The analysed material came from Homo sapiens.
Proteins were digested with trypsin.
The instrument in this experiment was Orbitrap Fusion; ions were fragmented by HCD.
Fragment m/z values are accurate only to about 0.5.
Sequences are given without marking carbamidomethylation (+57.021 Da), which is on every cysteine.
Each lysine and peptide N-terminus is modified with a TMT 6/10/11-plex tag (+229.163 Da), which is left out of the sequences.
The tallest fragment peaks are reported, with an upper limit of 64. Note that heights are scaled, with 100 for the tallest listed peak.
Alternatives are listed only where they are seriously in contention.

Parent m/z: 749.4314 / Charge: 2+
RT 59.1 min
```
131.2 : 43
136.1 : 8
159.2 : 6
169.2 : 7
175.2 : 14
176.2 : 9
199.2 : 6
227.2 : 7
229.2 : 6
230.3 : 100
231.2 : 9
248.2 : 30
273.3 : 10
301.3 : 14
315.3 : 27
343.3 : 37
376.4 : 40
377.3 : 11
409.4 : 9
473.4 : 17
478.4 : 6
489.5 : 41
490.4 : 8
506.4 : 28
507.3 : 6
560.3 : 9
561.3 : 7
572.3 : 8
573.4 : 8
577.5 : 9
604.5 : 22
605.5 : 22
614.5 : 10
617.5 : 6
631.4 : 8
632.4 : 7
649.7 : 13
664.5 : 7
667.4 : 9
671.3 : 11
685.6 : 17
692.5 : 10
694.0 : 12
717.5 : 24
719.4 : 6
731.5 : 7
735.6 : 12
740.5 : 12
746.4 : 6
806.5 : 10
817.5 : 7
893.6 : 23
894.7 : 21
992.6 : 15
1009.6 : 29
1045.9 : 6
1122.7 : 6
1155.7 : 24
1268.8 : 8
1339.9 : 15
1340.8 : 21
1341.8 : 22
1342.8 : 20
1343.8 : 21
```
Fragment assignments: 136.1 = Imm-Y, 315.3 = a1, 343.3 = b1, 376.4 = y1, 377.3 = y1 isotope, 478.4 = a2, 489.5 = y2, 490.4 = y2 isotope, 506.4 = b2, 507.3 = b2 isotope, 577.5 = a3, 604.5 = y3, 605.5 = b3, 664.5 = a4, 692.5 = b4, 719.4 = y4, 740.5 = precursor-H2O²⁺, 806.5 = y5, 893.6 = y6, 992.6 = y7, 1009.6 = b7, 1122.7 = b8, 1155.7 = y8
Ranked matches:
1. IYVSSDDIK (prob. 0.99)
Modified residues: only the fixed ones
Formula: C62[13C]8H114N12[15N]2O21
Precursor mass error: -0.6 ppm
Share of listed intensity explained: 40%
Taxon: Homo sapiens
Termini: one end was not made by the enzyme